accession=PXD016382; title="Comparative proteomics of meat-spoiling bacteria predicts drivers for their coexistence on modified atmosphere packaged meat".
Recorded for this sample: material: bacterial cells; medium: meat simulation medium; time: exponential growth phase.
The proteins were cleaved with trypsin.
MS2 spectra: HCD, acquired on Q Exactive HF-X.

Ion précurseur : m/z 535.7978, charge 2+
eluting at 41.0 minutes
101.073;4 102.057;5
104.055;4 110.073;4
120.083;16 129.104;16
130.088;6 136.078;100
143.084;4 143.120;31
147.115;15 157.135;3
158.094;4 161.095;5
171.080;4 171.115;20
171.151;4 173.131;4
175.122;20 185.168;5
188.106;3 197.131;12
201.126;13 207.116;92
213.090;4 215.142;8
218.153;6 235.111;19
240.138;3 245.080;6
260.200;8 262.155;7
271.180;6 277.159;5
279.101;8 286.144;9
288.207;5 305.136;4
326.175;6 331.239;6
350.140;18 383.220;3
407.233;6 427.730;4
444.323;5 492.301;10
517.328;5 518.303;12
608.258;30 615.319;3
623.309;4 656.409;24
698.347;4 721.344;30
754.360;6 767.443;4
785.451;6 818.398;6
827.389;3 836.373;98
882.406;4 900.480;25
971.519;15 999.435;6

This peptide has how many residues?
It contains 10 residues.

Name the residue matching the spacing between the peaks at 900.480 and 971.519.
The gap comes to 71.039. The residue that fits is alanine (A), residue mass 71.037.

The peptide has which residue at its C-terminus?
Lysine, K.

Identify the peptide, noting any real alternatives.
#1 VADEPDLLAK (0.99)

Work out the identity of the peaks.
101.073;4 [unassigned] 102.057;5 [imm. E]
104.055;4 [unassigned] 110.073;4 [unassigned]
120.083;16 [unassigned] 129.104;16 [y1-H2O]
130.088;6 [y1-NH3] 136.078;100 [unassigned]
143.084;4 [unassigned] 143.120;31 [a2]
147.115;15 [y1] 157.135;3 [unassigned]
158.094;4 [unassigned] 161.095;5 [unassigned]
171.080;4 [unassigned] 171.115;20 [b2]
171.151;4 [unassigned] 173.131;4 [unassigned]
175.122;20 [unassigned] 185.168;5 [unassigned]
188.106;3 [unassigned] 197.131;12 [unassigned]
201.126;13 [y2-NH3] 207.116;92 [unassigned]
213.090;4 [unassigned] 215.142;8 [unassigned]
218.153;6 [y2] 235.111;19 [unassigned]
240.138;3 [unassigned] 245.080;6 [unassigned]
260.200;8 [unassigned] 262.155;7 [unassigned]
271.180;6 [unassigned] 277.159;5 [unassigned]
279.101;8 [unassigned] 286.144;9 [b3]
288.207;5 [unassigned] 305.136;4 [unassigned]
326.175;6 [int(PDL)] 331.239;6 [y3]
350.140;18 [unassigned] 383.220;3 [unassigned]
407.233;6 [unassigned] 427.730;4 [unassigned]
444.323;5 [y4] 492.301;10 [unassigned]
517.328;5 [unassigned] 518.303;12 [unassigned]
608.258;30 [unassigned] 615.319;3 [unassigned]
623.309;4 [unassigned] 656.409;24 [y6]
698.347;4 [unassigned] 721.344;30 [unassigned]
754.360;6 [unassigned] 767.443;4 [y7-H2O]
785.451;6 [y7] 818.398;6 [unassigned]
827.389;3 [unassigned] 836.373;98 [unassigned]
882.406;4 [unassigned] 900.480;25 [y8]
971.519;15 [y9] 999.435;6 [unassigned]

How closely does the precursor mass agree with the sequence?
Calc. m/z 535.7900, error +14.5 ppm.

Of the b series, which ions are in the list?
b2 and b3.